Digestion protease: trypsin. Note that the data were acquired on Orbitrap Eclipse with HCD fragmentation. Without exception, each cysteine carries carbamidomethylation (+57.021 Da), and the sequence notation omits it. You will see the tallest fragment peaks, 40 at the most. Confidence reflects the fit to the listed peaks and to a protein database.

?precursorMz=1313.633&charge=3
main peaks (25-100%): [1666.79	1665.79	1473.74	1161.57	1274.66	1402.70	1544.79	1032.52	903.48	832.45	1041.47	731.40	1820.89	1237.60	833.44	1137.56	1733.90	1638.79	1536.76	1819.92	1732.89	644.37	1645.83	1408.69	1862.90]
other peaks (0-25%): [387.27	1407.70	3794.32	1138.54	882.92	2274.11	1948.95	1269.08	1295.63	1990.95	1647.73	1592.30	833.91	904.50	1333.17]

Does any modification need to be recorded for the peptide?
Reportable modification: yes; deamidation on Q21.

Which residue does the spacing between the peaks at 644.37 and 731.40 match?
Subtraction gives 87.03, which matches the residue mass of serine (S) (87.03).

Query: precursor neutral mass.
It comes to 3937.877 Da, via (m/z − 1.00728) × 3.

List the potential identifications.
- LAGGGPGMDREPVGLEEPVEQ[Deamidated]SSTAAQLEEATSQELVR, fairly high

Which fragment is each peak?
387.27 = y3; 644.37 = y5; 731.40 = y6; 832.45 = y7; 903.48 = y8; 1032.52 = y9; 1161.57 = y10; 1274.66 = y11; 1402.70 = y12; 1473.74 = y13; 1544.79 = y14; 1645.83 = y15; 1732.89 = y16; 1819.92 = y17; 1948.95 = y18; 2274.11 = y21; 1137.56 = y21 2+; 1592.30 = y29 2+; 1820.89 = y34 2+; 1041.47 = b11; 1138.54 = b12; 1237.60 = b13; 1407.70 = b15; 1536.76 = b16; 1665.79 = b17; 1990.95 = b20; 1269.08 = b26 2+; 1666.79 = b17 iso1; 1733.90 = y16 iso1

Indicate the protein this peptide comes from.
Scaffold attachment factor B2 (I79_008199, G3HCI7), residues 334 to 371; the same sequence is also encoded elsewhere (other genes: 1).

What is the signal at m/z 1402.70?
The annotation at m/z 1402.70 is y12, which stands for the last 12 residues (QLEEATSQELVR), charge 1+.

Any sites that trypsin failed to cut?
The missed-cleavage count is 1, with no cut after R10.

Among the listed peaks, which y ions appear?
y3, y5, y6, y7, y8, y9, y10, y11, y12, y13, y14, y15, y16, y17, y18, y21, y29 and y34.